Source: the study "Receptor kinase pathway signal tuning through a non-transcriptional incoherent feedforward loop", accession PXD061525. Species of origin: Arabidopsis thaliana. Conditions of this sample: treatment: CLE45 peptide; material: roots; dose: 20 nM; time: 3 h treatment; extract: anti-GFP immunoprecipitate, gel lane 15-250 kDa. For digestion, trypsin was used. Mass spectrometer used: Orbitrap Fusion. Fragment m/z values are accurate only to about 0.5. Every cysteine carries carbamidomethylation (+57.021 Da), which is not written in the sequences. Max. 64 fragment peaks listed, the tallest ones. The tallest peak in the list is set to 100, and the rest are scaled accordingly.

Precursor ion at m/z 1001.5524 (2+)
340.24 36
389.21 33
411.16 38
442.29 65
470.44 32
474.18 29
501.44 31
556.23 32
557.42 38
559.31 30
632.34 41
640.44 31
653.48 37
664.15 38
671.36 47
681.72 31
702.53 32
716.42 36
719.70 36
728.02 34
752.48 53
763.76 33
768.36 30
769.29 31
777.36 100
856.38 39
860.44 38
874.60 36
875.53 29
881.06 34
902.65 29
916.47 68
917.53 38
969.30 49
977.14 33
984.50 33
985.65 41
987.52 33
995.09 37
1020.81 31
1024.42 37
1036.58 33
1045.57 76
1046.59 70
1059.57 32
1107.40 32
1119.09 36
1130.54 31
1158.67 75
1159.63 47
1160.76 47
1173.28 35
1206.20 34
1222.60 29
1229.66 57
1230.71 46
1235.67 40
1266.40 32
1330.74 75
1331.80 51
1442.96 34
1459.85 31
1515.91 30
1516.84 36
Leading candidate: LILFGGATAIEGGSSSVPGIR
Certainty: 90%
Other candidates: nothing close
Modified residues: none; Calculated mass: 2001.0895 Da; Share of listed intensity explained: 26%; Cleavages seen: 8 of 20
Annotated peaks: 1045.57 y11 | 1158.67 y12 | 1330.74 y14 | 916.47 y10 | 442.29 y4 | 1229.66 y13 | 1331.80 y14 iso1 | 1159.63 y12 iso1 | 1230.71 y13 iso1 | 917.53 y10 iso1 | 340.24 b3 | 1515.91 y17